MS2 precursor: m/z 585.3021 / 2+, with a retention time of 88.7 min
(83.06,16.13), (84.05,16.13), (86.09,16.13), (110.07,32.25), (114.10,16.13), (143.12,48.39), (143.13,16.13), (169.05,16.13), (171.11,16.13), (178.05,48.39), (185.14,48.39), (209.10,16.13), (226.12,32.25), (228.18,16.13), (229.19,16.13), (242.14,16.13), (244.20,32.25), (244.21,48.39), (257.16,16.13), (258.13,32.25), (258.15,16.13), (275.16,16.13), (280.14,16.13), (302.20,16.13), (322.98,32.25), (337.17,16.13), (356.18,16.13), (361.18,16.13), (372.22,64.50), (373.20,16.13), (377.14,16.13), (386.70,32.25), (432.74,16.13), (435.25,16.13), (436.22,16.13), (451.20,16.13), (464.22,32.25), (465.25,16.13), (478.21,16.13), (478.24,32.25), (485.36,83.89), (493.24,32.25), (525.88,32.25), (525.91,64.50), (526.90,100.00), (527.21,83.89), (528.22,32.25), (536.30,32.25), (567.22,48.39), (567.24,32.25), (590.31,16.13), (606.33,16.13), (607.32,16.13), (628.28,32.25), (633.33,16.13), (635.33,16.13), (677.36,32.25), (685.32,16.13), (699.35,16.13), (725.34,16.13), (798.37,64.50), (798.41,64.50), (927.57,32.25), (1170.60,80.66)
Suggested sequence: GIQGHAAYPQK
Confidence: confident
Calculated mass: 1168.5989 Da
Bonds covered: 7 of 10
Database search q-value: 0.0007
Protein match: Succinyl-diaminopimelate desuccinylase (BIZ48_00465, A0A1Q9JB69)
Taxon: Helicobacter pylori
Observed mass: 1168.590 Da
Order not fixed by the main ion series: G1-I2, G4-H5, Q10-K11
Peak identities:
(83.06,16.13) "?", (84.05,16.13) "immonium Q-NH3", (86.09,16.13) "?", (110.07,32.25) "immonium H", (114.10,16.13) "?", (143.12,48.39) "a2", (143.13,16.13) "?", (169.05,16.13) "?", (171.11,16.13) "b2", (178.05,48.39) "?", (185.14,48.39) "?", (209.10,16.13) "?", (226.12,32.25) "?", (228.18,16.13) "?", (229.19,16.13) "?", (242.14,16.13) "?", (244.20,32.25) "?", (244.21,48.39) "?", (257.16,16.13) "y2-H2O", (258.13,32.25) "?", (258.15,16.13) "y2-NH3", (275.16,16.13) "y2", (280.14,16.13) "?", (302.20,16.13) "?", (322.98,32.25) "?", (337.17,16.13) "?", (356.18,16.13) "?", (361.18,16.13) "?", (372.22,64.50) "y3", (373.20,16.13) "?", (377.14,16.13) "?", (386.70,32.25) "?", (432.74,16.13) "?", (435.25,16.13) "?", (436.22,16.13) "y8++", (451.20,16.13) "?", (464.22,32.25) "?", (465.25,16.13) "a5", (478.21,16.13) "?", (478.24,32.25) "?", (485.36,83.89) "?", (493.24,32.25) "b5", (525.88,32.25) "?", (525.91,64.50) "?", (526.90,100.00) "?", (527.21,83.89) "?", (528.22,32.25) "?", (536.30,32.25) "?", (567.22,48.39) "?", (567.24,32.25) "?", (590.31,16.13) "?", (606.33,16.13) "y5", (607.32,16.13) "?", (628.28,32.25) "?", (633.33,16.13) "?", (635.33,16.13) "b7", (677.36,32.25) "y6", (685.32,16.13) "?", (699.35,16.13) "?", (725.34,16.13) "?", (798.37,64.50) "?", (798.41,64.50) "b8", (927.57,32.25) "?", (1170.60,80.66) "?"

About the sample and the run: Sample conditions: organism: Helicobacter pylori. Enzyme used for proteolysis: trypsin.